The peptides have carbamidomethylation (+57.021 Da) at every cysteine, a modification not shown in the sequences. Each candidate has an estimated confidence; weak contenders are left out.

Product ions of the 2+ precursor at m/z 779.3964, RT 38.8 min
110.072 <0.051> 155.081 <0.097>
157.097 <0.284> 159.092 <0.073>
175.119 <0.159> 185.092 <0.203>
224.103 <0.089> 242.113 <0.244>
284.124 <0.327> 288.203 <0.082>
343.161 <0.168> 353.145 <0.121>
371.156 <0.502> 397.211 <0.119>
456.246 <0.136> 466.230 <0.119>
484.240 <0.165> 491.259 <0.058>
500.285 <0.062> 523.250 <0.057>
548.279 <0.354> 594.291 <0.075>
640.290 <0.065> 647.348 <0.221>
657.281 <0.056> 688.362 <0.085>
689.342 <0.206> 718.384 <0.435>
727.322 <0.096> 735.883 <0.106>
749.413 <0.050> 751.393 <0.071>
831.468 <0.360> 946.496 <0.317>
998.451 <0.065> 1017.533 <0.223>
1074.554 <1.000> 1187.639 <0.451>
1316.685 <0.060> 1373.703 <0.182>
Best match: SPGELGADIAVGSTQR (99%)
Elemental formula: C64H108N20O25 | Calculated monoisotopic mass: 1556.7794 Da | Share of listed intensity explained: 89% | Bonds covered: 13 of 15 | Protein: Glycine dehydrogenase (decarboxylating) (gcvP, Q0RBX3)
Marked peaks: {"PG internal": 155.081, "a2": 157.097, "y1": 175.119, "b2": 185.092, "b3-H2O": 224.103, "b3": 242.113, "PGE internal": 284.124, "a4": 343.161, "b4-H2O": 353.145, "b4": 371.156, "PGEL internal": 397.211, "a5": 456.246, "b5-H2O": 466.230, "b5": 484.240, "y4": 491.259, "b6-H2O": 523.250, "y5": 548.279, "b7-H2O": 594.291, "y6": 647.348, "y7": 718.384, "b8": 727.322, "y15²⁺": 735.883, "y8": 831.468, "y9": 946.496, "y10": 1017.533, "y11": 1074.554, "y12": 1187.639, "y13": 1316.685, "y14": 1373.703}

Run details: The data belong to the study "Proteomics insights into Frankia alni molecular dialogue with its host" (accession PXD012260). The sample was sourced from Frankia alni ACN14a. Conditions of this sample: strain: ACN14a. Proteolysis was carried out with trypsin. Data were collected on Q Exactive.